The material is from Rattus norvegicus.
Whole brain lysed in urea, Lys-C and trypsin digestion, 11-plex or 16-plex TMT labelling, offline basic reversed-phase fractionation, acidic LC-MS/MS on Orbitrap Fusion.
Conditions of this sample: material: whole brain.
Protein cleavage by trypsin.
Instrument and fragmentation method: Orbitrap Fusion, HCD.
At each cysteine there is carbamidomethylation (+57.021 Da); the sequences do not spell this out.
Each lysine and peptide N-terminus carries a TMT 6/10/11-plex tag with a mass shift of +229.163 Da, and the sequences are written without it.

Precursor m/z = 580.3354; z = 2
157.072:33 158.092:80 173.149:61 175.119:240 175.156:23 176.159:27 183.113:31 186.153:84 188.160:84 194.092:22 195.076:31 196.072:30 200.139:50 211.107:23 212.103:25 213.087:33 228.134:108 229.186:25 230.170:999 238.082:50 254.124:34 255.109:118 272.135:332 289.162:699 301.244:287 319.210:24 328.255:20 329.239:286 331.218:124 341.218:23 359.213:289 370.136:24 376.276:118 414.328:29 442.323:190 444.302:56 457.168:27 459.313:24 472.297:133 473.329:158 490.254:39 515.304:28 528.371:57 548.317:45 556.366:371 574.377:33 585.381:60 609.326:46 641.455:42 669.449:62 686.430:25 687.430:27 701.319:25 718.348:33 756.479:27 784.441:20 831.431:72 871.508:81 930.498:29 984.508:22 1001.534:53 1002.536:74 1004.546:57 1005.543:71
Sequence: VLNLSDNR [uncertain, 60%]; or VINLSDNR [uncertain, 40%]
I/L variants: identical fragment masses.
Peaks accounted for (top candidate): y1-NH3 = 158.092, y1 = 175.119, internal-LN-CO = 200.139, internal-LN = 228.134, whole tag = 230.170, y2-NH3 = 272.135, y2 = 289.162, a1 = 301.244, b1 = 329.239, internal-LNL = 341.218, a2 = 414.328, b2 = 442.323, a3 = 528.371, b3 = 556.366, a4 = 641.455, b4 = 669.449, y6-NH3 = 701.319, y6 = 718.348, b5 = 756.479, y7 = 831.431, b6 = 871.508